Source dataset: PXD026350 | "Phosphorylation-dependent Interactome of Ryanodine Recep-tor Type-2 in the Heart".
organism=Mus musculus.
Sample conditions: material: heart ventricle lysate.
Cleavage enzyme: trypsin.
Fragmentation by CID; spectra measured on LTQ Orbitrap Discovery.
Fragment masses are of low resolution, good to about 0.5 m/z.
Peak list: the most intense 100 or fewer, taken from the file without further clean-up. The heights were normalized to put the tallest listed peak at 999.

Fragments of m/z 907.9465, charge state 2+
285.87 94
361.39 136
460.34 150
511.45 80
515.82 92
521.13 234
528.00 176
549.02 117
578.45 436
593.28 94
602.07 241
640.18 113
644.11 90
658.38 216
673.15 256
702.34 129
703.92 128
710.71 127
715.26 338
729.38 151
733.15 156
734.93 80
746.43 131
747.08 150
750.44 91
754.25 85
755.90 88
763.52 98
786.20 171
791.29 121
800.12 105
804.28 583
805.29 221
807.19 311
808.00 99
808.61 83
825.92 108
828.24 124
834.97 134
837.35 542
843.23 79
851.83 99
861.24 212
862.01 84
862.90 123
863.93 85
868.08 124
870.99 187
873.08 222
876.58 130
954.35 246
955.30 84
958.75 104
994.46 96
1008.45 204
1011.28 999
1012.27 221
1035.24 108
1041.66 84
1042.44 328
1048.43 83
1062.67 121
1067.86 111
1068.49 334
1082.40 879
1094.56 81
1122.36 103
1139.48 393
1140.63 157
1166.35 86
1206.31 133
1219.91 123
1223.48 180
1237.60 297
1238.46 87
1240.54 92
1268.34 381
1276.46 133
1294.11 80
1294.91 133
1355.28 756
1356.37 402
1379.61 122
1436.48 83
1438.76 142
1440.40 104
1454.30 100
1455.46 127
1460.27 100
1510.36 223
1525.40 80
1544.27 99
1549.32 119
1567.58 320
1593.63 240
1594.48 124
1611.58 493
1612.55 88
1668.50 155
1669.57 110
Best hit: AAFGLSE(cam)AGFNTAC(cam)LTK (0.90)
Chemical formula: C79H123N21O26S
Calculated monoisotopic mass: 1813.8669 Da
Explained intensity: 37%
Bonds covered: 11 of 16
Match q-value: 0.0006
Taxon: Mus musculus
Precursor neutral mass: 1813.878 Da
Explained peaks: 521.13 (y4); 715.26 (b7-H2O); 733.15 (b7); 734.93 (y13^2); 786.20 (b8-H2O); 804.28 (b8); 805.29 (b8 13C); 807.19 (y7); 808.00 (y7 13C); 837.35 (y15^2); 843.23 (b9-H2O); 861.24 (b9); 954.35 (y8); 955.30 (y8 13C); 1008.45 (b10); 1011.28 (y9); 1012.27 (y9 13C); 1082.40 (y10); 1122.36 (b11); 1223.48 (b12); 1268.34 (y11); 1276.46 (b13-H2O); 1436.48 (b14-H2O); 1567.58 (b15)